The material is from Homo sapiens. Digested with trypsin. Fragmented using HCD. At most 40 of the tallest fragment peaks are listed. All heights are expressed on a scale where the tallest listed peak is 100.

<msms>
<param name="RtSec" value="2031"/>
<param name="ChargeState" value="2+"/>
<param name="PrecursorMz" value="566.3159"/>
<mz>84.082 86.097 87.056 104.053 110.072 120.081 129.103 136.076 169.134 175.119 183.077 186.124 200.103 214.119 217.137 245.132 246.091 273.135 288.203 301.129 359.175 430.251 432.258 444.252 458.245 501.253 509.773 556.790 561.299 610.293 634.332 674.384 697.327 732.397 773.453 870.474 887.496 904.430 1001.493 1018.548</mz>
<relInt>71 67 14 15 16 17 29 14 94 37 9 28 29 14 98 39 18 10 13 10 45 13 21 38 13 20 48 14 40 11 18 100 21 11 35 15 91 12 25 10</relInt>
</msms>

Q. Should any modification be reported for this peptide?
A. No, nothing to report.

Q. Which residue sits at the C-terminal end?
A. R, arginine.

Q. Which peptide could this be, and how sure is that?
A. LMNVIEKER [very strong]

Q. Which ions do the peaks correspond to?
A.
* 84.082 = Imm-K-NH3
* 86.097 = Imm-L/I
* 87.056 = Imm-N
* 104.053 = Imm-M
* 175.119 = y1
* 186.124 = internal-NV-CO
* 214.119 = internal-NV
* 217.137 = a2
* 245.132 = b2
* 246.091 = internal-MN
* 359.175 = b3
* 430.251 = a4
* 432.258 = y3
* 444.252 = y7^2
* 458.245 = b4
* 509.773 = y8^2
* 561.299 = y4
* 674.384 = y5
* 773.453 = y6
* 870.474 = y7-NH3
* 887.496 = y7

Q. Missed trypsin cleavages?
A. Yes; the enzyme missed 1, after K7.

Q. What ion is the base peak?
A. That's y5 at m/z 674.384, in other words the last 5 residues (IEKER), charge 1+.